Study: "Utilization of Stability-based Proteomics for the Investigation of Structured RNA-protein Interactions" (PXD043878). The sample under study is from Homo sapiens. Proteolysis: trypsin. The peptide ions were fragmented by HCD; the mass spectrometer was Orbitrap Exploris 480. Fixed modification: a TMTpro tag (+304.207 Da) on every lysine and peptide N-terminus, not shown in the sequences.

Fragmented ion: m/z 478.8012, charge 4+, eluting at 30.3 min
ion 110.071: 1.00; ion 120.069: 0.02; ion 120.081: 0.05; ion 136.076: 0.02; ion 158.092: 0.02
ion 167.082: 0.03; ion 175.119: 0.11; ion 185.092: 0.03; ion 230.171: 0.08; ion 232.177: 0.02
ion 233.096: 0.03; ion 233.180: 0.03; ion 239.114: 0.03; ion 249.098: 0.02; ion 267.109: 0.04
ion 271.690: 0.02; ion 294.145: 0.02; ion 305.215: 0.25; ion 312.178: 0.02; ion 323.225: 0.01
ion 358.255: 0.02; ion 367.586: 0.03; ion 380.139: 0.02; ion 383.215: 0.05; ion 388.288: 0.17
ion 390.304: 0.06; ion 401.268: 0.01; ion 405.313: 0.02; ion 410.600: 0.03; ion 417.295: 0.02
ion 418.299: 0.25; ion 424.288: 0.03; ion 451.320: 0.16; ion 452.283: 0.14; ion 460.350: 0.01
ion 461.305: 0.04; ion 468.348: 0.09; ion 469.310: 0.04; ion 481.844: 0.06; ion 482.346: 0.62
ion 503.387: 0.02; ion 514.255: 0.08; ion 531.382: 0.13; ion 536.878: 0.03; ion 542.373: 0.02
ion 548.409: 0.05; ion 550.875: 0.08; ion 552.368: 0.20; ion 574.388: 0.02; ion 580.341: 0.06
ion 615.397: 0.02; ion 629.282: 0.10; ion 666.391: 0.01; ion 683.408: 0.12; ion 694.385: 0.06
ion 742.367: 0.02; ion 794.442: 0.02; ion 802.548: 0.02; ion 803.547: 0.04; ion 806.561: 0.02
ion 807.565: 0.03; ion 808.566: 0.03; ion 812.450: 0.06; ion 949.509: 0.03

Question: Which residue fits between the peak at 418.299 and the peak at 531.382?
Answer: A residue mass of 113.084, that of leucine or isoleucine (L/I), matches the observed gap of 113.083.

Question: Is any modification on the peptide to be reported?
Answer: No, none to report.

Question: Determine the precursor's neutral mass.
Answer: 1911.176 Da, where the mass equals 4 times (m/z − 1.00728).

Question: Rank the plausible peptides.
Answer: LIKHEMTK (prob. 99%)

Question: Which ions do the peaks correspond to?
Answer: Imm-H (110.071), int MT (233.096), int HE-CO (239.114), int HE-H2O (249.098), int HE (267.109), tag ion (305.215), b(4)+++ (367.586), a(1)+ (390.304), b(5)+++ (410.600), b(1)+ (418.299), y(1)+ (451.320), b(3)++ (482.346), a(2)+ (503.387), b(2)+ (531.382), b(4)++ (550.875), y(2)+ (552.368), b(5)++ (615.397), y(3)+ (683.408), y(4)-H2O+ (794.442), y(4)+ (812.450), y(5)+ (949.509)

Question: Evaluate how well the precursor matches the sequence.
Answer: A theoretical m/z of 478.8022 puts the error at -2.1 ppm.

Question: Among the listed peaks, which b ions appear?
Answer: b1, b2, b3, b4 and b5.